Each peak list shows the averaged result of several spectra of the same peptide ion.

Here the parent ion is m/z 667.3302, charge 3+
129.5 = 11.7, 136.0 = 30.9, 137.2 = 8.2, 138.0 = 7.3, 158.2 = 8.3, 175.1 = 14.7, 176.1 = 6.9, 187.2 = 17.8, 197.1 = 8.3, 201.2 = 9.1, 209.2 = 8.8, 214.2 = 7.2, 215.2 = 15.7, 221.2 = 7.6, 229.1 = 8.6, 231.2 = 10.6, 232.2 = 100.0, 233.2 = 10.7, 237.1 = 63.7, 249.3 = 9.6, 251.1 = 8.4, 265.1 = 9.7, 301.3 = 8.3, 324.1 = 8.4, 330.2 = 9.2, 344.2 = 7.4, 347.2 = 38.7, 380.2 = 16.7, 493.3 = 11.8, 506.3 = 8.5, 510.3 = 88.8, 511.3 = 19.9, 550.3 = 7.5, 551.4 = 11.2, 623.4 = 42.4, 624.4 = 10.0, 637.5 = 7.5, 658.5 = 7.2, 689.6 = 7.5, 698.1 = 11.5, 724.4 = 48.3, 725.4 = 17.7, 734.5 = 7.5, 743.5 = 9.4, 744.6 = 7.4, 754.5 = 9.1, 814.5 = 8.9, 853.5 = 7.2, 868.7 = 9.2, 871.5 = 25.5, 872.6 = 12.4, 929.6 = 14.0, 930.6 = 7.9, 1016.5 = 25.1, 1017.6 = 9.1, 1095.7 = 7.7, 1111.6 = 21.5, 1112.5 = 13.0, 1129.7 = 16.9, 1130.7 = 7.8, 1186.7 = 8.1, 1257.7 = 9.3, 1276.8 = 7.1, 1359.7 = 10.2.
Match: TYDLIHADSLFTLYN(deam)GR
Probability correct: 0.99
Backbone bonds with an ion: 15 of 16
Matched peaks:
Y immonium: 136.0
y1-NH3: 158.2
y1: 175.1
y2-H2O: 214.2
y2-NH3: 215.2
y2: 232.2
a2: 237.1
b2: 265.1
y3-NH3: 330.2
y3: 347.2
b3: 380.2
y4: 510.3
y4+i: 511.3
y5: 623.4
y5+i: 624.4
y12²⁺: 698.1
y6: 724.4
b6: 743.5
y13²⁺: 754.5
b7: 814.5
y7-H2O: 853.5
y15²⁺: 868.7
y7: 871.5
y7+i: 872.6
b8: 929.6
b8+i: 930.6
b9: 1016.5
b9+i: 1017.6
b10-H2O: 1111.6
b10-H2O+i: 1112.5
b10: 1129.7
b10+i: 1130.7
y10: 1186.7
y11: 1257.7
b11: 1276.8

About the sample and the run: The origin of the sample is Zea mays. MS2 fragmentation method: HCD. Low-resolution MS/MS; allow 0.5 m/z on fragment masses.